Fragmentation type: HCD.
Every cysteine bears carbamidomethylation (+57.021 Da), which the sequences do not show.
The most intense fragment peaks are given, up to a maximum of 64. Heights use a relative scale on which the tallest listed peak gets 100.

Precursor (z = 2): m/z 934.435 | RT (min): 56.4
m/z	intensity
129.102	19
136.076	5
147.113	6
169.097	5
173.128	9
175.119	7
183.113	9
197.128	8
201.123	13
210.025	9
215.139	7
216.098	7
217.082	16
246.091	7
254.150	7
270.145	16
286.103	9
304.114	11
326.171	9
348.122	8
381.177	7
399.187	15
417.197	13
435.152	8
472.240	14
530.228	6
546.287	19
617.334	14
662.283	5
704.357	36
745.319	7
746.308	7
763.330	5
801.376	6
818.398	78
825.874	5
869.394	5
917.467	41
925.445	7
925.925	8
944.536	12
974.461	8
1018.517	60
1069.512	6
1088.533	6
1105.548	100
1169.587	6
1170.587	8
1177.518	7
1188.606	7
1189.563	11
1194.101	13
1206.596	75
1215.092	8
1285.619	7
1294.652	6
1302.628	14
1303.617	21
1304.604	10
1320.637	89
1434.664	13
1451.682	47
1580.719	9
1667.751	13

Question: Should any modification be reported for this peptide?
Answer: Modifications to report: none.

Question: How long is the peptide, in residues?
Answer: It contains 17 residues.

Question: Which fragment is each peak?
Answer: 546.287 y4; 704.357 y6 +SA; 818.398 y7 +N; 917.467 y8 +V; 1018.517 y9 +T; 1105.548 y10 +S; 1206.596 y11 +T; 1320.637 y12 +N; 1451.682 y13 +M; 1580.719 y14 +E; 1667.751 y15 +S; 201.123 b2 +LS; 417.197 b4 +SE; 662.283 b6 +MN; 763.330 b7 +T; 801.376 y7-17; 1189.563 y11-17; 1302.628 y12-18; 1303.617 y12-17; 1434.664 y13-17; 825.874 y15-17(2+); 183.113 b2-18; 270.145 b3-18; 399.187 b4-18; 530.228 b5-18; 745.319 b7-18; 746.308 b7-17; 173.128 a2; 925.925 precursor-17(2+); 216.098 NT internal; 217.082 SE internal; 246.091 MN internal; 286.103 SSE-18 internal; 304.114 SSE internal; 348.122 SEM internal; 435.152 SSEM internal

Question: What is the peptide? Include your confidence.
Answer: {"LSSEMNTSTVNSAREEL": 0.99}

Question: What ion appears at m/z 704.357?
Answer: That's y6 at m/z 704.357, in other words the last 6 residues (SAREEL), charge 1+.

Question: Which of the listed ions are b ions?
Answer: b2, b4, b6 and b7.